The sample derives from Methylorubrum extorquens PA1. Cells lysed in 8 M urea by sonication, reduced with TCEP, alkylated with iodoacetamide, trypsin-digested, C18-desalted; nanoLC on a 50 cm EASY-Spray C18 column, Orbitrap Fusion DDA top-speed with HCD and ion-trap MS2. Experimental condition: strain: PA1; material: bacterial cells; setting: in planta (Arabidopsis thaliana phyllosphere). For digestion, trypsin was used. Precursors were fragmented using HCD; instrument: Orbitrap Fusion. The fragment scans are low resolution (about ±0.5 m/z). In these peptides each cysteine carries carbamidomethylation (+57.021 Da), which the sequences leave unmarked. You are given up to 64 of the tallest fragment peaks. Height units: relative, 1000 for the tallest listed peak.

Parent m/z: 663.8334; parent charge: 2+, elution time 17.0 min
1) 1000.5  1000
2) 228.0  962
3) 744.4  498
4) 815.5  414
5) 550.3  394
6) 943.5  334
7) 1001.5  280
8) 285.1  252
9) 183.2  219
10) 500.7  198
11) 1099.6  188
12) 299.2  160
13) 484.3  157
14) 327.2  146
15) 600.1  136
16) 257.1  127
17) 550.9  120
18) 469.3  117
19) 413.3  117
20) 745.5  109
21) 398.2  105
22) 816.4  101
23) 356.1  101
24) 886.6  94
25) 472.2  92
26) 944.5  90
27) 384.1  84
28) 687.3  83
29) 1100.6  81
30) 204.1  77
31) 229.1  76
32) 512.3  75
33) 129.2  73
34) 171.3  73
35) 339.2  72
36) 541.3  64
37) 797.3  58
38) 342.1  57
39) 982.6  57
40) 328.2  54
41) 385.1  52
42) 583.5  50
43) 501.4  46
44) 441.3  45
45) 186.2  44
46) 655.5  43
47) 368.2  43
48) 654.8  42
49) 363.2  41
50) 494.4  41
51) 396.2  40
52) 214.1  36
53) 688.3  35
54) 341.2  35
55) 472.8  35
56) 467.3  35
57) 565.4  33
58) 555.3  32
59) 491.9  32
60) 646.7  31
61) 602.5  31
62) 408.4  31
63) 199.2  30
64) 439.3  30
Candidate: GAVVGGAAGSMAGHGK (firm)
Molecular formula: C54H91N19O18S | Calculated monoisotopic mass: 1325.6510 Da | Intensity explained: 78% | Backbone bonds with an ion: 11 of 15 | Precursor neutral mass: 1325.652 Da | Stretches of unproven order: G1-V3, S10-M11, G15-K16
Fragment ions:
186.2  y2-H2O
204.1  y2
228.0  b3
299.2  a4
327.2  b4
341.2  y3
384.1  b5
398.2  y4
408.4  y9^2
413.3  a6
441.3  b6
469.3  y5
472.2  y11^2
484.3  a7
494.4  b7-H2O
500.7  y12^2
512.3  b7
550.3  y13^2
555.3  a8
565.4  b8-H2O
583.5  b8
600.1  y14^2 or y6
687.3  y7
688.3  y7 isotope
744.4  y8
745.5  y8 isotope
797.3  y9-H2O
815.5  y9
816.4  y9 isotope
886.6  y10
943.5  y11
944.5  y11 isotope
982.6  y12-H2O
1000.5  y12
1001.5  y12 isotope
1099.6  y13
1100.6  y13 isotope